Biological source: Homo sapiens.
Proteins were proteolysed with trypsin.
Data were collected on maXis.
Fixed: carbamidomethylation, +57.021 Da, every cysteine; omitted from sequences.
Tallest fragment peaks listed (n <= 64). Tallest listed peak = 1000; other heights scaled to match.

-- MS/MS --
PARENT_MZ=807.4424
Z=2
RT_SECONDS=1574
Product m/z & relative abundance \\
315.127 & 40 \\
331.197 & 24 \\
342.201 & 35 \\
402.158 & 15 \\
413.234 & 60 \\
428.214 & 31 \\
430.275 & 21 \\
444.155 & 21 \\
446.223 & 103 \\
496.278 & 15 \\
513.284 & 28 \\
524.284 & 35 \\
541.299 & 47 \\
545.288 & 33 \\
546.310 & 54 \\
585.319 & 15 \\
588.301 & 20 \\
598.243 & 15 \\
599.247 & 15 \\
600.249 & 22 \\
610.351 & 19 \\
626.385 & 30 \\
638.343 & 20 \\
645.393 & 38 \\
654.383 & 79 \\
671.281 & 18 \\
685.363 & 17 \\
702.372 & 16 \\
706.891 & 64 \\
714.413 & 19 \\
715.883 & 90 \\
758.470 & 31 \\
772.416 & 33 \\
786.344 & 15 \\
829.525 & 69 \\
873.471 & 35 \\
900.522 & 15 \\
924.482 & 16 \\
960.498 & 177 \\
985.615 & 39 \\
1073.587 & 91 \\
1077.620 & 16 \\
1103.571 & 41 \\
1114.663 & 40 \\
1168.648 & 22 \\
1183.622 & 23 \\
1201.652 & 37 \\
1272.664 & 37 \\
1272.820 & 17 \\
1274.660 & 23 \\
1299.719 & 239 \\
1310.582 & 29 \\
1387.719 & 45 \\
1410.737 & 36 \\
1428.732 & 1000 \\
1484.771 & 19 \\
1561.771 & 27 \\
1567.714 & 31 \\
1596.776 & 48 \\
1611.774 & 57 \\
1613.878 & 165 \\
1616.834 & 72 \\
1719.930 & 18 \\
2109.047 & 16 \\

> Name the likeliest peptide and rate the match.
LLDAQLSTGGIVDPSK (high, 99%)

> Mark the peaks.
315.127 is internal-DAQ | 331.197 is y3 | 342.201 is b3 | 413.234 is b4 | 428.214 is y4-H2O | 446.223 is y4 | 541.299 is b5 | 545.288 is y5 | 626.385 is a6 | 654.383 is b6 | 685.363 is y14-H2O^2+ | 772.416 is y8 | 873.471 is y9 | 960.498 is y10 | 1073.587 is y11 | 1168.648 is b12 | 1183.622 is y12-H2O | 1201.652 is y12 | 1272.664 is y13 | 1387.719 is y14 | 1613.878 is precursor

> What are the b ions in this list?
b3, b4, b5, b6 and b12.

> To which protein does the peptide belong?
Plectin (PLEC, Q15149), residues 3270 to 3285.